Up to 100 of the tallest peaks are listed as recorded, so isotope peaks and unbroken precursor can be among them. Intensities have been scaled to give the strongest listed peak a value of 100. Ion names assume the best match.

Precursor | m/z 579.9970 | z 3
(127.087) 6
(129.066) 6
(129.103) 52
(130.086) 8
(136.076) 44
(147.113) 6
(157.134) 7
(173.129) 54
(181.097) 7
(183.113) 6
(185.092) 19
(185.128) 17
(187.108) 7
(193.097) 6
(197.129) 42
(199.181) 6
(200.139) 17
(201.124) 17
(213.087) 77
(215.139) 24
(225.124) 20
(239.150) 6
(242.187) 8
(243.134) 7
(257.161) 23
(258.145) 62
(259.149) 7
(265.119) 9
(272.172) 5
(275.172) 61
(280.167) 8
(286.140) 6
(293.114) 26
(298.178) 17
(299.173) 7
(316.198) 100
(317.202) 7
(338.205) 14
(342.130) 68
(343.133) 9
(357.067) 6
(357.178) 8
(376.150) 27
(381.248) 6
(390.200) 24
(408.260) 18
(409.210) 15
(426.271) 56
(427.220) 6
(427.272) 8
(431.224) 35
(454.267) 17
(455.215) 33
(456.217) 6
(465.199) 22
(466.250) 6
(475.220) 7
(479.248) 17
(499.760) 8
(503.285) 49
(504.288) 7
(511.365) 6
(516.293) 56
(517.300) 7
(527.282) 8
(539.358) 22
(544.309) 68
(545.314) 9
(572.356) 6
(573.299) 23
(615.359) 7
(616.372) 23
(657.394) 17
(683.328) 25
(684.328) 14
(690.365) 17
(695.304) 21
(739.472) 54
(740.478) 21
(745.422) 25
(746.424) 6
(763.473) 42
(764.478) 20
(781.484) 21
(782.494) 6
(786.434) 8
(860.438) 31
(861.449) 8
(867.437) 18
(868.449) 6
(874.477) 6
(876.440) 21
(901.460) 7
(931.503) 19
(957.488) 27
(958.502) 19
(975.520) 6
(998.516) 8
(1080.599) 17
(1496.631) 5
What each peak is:
147.113 → y1+
275.172 → y2+
390.200 → y3+
503.285 → y4+
616.372 → y5+
745.422 → y6+
860.438 → y7+
957.488 → y8+
479.248 → y8++
243.134 → b2+
781.484 → b7+
129.103 → y1-H2O+
130.086 → y1-NH3+
257.161 → y2-H2O+
258.145 → y2-NH3+
225.124 → b2-H2O+
338.205 → b3-H2O+
763.473 → b7-H2O+
215.139 → a2+
280.167 → int. PTV-H2O
298.178 → int. PTV
342.130 → int. PDE
357.178 → int. IDQ
426.271 → int. KPTV
455.215 → int. PDEI
683.328 → int. PDEIID
259.149 → y2-NH3+ M+1
343.133 → int. PDE M+1
427.272 → int. KPTV M+1
456.217 → int. PDEI M+1
504.288 → y4+ M+1
684.328 → int. PDEIID M+1
746.424 → y6+ M+1
764.478 → b7-H2O+ M+1
782.494 → b7+ M+1
861.449 → y7+ M+1
Peptide: [+42.0106]-SIIKPTVPDEIIDQK (strong)
Modifications: acetylation on the N-terminus
Formula: C78H132N18O26
Error: +7.6 ppm
Matched intensity: 42%
From protein: Advillin (AVIL, O75366)
Protein's organism: Homo sapiens
Order not fixed by the main ion series: S1-I2, I3-V7

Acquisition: Taxon: Homo sapiens. Digestion protease: trypsin. Fragmentation was done with HCD.